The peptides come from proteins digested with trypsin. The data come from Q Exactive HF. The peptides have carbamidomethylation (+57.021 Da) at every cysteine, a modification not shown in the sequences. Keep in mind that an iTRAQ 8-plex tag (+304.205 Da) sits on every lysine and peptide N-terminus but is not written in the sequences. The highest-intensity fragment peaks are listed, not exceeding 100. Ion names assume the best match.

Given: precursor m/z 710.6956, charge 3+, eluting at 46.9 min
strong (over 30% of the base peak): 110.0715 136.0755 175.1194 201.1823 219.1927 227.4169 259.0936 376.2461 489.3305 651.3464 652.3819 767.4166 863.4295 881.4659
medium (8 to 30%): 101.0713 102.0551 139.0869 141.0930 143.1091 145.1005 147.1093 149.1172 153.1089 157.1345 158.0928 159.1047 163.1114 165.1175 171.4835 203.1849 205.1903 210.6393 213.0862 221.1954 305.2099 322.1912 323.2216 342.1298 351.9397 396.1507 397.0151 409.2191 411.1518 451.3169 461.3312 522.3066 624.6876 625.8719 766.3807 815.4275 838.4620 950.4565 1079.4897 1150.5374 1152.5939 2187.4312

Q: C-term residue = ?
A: Arginine, symbol R.

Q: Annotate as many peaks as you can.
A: {"175.1194": "y1+ +R", "322.1912": "y2+ +F", "409.2191": "y3+ +S", "522.3066": "y4+ +L", "651.3464": "y5+ +E", "766.3807": "y6+ +D", "863.4295": "y7+ +P", "950.4565": "y8+ +S", "1079.4897": "y9+ +E", "1150.5374": "y10+ +A", "376.2461": "b1+ +A", "489.3305": "b2+ +L", "767.4166": "b4+ +YD", "881.4659": "b5+ +N", "158.0928": "y1-NH3+", "461.3312": "a2+", "213.0862": "internal-PD", "342.1298": "internal-PDE", "102.0551": "imm E", "136.0755": "imm Y", "305.2099": "intact tag"}

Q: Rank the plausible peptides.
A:
1) ALYDNVAESPDELSFR: 0.99

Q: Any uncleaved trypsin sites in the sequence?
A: None.

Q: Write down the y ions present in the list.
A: y1, y2, y3, y4, y5, y6, y7, y8, y9 and y10.

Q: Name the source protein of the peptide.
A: Breast cancer anti-estrogen resistance protein 1 (A0A8C2RIW2), residues 9 to 24; the same sequence is also encoded elsewhere (other genes: 2).

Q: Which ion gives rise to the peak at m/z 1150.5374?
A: At m/z 1150.5374: y10+, corresponding to the last 10 residues (AESPDELSFR), charge 1+.